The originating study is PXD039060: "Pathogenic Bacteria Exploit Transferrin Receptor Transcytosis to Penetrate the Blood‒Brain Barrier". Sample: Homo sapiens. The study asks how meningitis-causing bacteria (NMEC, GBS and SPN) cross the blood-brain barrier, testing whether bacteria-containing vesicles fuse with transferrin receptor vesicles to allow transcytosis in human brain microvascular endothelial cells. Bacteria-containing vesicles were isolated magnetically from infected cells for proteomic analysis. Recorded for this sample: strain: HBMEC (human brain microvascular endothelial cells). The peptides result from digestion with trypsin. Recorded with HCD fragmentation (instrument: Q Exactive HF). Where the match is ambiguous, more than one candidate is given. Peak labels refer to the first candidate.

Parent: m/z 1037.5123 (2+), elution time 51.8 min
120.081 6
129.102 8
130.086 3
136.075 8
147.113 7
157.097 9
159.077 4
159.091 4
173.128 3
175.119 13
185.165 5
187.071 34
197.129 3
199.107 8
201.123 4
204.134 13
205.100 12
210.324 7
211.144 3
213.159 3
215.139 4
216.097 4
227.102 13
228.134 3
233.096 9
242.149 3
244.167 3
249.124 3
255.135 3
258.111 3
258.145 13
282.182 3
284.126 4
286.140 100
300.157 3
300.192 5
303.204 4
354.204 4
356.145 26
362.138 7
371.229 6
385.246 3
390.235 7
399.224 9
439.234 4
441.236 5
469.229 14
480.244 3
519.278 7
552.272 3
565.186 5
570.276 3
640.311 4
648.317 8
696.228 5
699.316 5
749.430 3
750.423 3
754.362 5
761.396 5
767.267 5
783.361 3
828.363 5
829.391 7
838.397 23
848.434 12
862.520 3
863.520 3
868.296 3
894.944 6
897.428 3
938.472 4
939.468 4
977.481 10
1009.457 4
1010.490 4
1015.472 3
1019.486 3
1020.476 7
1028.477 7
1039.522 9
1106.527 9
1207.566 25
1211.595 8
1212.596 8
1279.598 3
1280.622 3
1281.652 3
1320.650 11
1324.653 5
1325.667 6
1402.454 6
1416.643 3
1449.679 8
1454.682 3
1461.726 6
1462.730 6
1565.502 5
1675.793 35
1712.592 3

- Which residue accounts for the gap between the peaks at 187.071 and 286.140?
  The observed gap, 99.069, agrees with the residue mass of valine (V), 99.068.

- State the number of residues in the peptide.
  19 residues long.

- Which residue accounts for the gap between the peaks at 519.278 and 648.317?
  A gap of 129.039 fits glutamate (E), residue mass 129.043.

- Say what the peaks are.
  147.11: y1 +K; 204.13: y2 +G; 303.20: y3 +V; 390.24: y4 +S; 519.28: y5 +E; 648.32: y6 +E; 761.40: y7 +L; 848.43: y8 +S; 977.48: y9 +E; 1106.53: y10 +E; 1207.57: y11 +T; 1320.65: y12 +I; 1449.68: y13 +E; 1675.79: y15 +PE; 838.40: y15(2+); 894.94: y16(2+) +L; 187.07: b2 +GE; 286.14: b3 +V; 399.22: b4 +L; 754.36: b7 +PEE; 129.10: y1-H2O; 130.09: y1-NH3; 480.24: y9-H2O(2+); 829.39: y15-H2O(2+); 159.08: a2; 258.15: a3; 371.23: a4; 157.10: int VG; 173.13: int SL-CO; 185.17: int VL-CO; 197.13: int IT-H2O; 199.11: int PE-CO; 201.12: int SL; 211.14: int LP; 213.16: int VL; 215.14: int IT; 227.10: int PE; 356.15: int PEE; 469.23: int LPEE; 570.28: int PEEIT; 699.32: int PEEITE

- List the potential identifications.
  GEVLPEEITEESLEESVGK
Chance of being right: 0.99

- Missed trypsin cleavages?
  Missed cleavages: none.

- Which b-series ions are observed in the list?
  b2, b3, b4 and b7.

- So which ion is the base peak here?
  At m/z 286.140 the ion is b3, which denotes the first 3 residues (GEV), charge 1+.

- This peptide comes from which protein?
  Integrator complex subunit 3 (INTS3, Q68E01), residues 633 to 651.